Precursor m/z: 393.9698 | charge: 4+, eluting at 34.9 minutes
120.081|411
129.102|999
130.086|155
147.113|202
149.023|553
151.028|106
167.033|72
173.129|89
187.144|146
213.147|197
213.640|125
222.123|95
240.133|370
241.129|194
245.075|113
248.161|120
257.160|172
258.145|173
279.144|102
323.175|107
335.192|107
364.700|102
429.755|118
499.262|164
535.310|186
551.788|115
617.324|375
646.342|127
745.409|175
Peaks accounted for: 129.102 is y1-H2O, 120.081 is b2-H2O^2, 617.324 is y5, 240.133 is b2-NH3, 147.113 is y1, 258.145 is y2-NH3, 257.160 is b2, 130.086 is y1-NH3, 429.755 is y7^2, 551.788 is y9^2, 364.700 is y6-NH3^2
Sequence: QKTIDELKDLNQK, 0.99
Molecular formula: C67H117N19O24
Precursor error: -1.1 ppm
Share of listed intensity explained: 53%
Cleavages seen: 5 of 12
Protein's organism: Homo sapiens
Observed mass: 1571.850 Da

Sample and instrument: The sample analysed here came from Homo sapiens. Conditions of this sample: strain: SK-N-AS; material: cell lysate; treatment: anti-V5 immunoprecipitation; time: 24 h after transfection; extract: V5 immunoprecipitate eluate; method: nanoLC C18, positive mode, DDA, Q Exactive. The sample was digested using trypsin.